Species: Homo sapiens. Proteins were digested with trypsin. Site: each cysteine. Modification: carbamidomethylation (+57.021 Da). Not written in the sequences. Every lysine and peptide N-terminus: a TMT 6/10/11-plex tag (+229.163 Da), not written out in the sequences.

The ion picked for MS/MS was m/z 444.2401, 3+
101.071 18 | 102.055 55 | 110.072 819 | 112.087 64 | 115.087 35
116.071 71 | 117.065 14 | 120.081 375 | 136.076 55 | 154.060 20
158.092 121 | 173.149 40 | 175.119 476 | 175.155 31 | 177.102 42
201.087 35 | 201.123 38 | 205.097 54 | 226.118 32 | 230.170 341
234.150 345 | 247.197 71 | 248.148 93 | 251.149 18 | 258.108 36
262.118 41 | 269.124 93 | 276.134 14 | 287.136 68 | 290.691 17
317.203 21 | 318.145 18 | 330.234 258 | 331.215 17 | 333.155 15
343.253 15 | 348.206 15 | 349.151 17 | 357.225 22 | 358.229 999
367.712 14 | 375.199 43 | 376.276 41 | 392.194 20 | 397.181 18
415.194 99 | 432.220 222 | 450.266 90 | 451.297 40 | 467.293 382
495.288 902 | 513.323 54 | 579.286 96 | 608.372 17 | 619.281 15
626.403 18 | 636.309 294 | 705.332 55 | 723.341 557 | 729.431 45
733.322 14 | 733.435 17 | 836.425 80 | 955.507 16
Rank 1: QHLSGFGAER (prob. 0.99)
Modifications: only the fixed ones; Formula: C55[13C]4H92N17[15N]O17; Error: -0.6 ppm; Backbone bonds with an ion: 8 of 9; From protein: Acyl-CoA dehydrogenase family member 11 (ACAD11, Q709F0); Residues: 31-40; Measured neutral mass: 1329.698 Da; Order taken from the database: A8-E9
Peaks accounted for:
- 101.071: Q immonium
- 102.055: E immonium
- 110.072: H immonium
- 112.087: R-NH3 immonium
- 120.081: F immonium
- 158.092: y(1)-NH3
- 175.119: y(1)
- 177.102: internal GF-CO
- 201.087: internal AE
- 201.123: internal LS
- 205.097: internal GF
- 230.170: whole tag
- 248.148: b(2)++
- 251.149: internal HL
- 258.108: internal GAE
- 262.118: internal GFG
- 276.134: internal FGA
- 287.136: y(2)-NH3
- 330.234: a(1)
- 333.155: internal GFGA
- 348.206: b(4)++
- 349.151: internal SGFG
- 358.229: b(1)
- 367.712: b(5)-H2O++
- 375.199: y(3)
- 415.194: y(4)-NH3
- 432.220: y(4)
- 467.293: a(2)
- 495.288: b(2)
- 579.286: y(5)
- 608.372: b(3)
- 619.281: y(6)-NH3
- 636.309: y(6)
- 705.332: y(7)-H2O
- 723.341: y(7)
- 836.425: y(8)